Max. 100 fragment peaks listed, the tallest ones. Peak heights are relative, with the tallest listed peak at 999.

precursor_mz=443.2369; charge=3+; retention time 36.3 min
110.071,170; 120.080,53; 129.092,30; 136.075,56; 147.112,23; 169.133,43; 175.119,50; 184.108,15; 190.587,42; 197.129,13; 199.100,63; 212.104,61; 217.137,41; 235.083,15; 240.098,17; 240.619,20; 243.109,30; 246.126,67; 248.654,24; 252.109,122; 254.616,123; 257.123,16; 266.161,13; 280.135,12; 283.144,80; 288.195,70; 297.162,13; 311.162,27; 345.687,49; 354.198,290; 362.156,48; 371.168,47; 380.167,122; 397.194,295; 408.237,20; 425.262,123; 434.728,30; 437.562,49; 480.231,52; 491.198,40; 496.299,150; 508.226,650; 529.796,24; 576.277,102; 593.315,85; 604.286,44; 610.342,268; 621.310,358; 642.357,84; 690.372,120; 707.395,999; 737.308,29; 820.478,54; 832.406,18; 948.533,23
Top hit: HNQQLPNAHLR
Confidence: 0.99
PTMs: none | Chemical formula: C56H90N22O16 | Calculated monoisotopic mass: 1326.6905 Da | Precursor error: -1.2 ppm | Bond coverage: 8 of 10 | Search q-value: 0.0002
Peak identities: 175.119 (y1); 425.262 (y3); 496.299 (y4); 248.654 (y4 2+); 610.342 (y5); 707.395 (y6); 354.198 (y6 2+); 820.478 (y7); 948.533 (y8); 252.109 (b2); 380.167 (b3); 190.587 (b3 2+); 508.226 (b4); 254.616 (b4 2+); 621.310 (b5); 311.162 (b5 2+); 832.406 (b7); 408.237 (y3-NH3); 593.315 (y5-NH3); 297.162 (y5-NH3 2+); 690.372 (y6-NH3); 345.687 (y6-NH3 2+); 235.083 (b2-NH3); 362.156 (b3-H2O); 491.198 (b4-NH3); 604.286 (b5-NH3); 480.231 (a4); 437.562 (precursor-NH3 3+); 184.108 (internal PN-CO); 212.104 (internal PN); 243.109 (internal NQ); 257.123 (internal QQ); 371.168 (internal NQQ); 110.071 (immonium H)

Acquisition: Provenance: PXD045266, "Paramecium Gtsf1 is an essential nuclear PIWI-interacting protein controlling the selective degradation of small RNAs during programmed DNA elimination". Sample: Paramecium triaurelia. Sample conditions: strain: 51; material: whole cells; time: about 1.5 h before onset of autogamy; extract: anti-FLAG immunoprecipitation. Digestion enzyme: trypsin. These spectra were measured on LTQ Orbitrap Elite.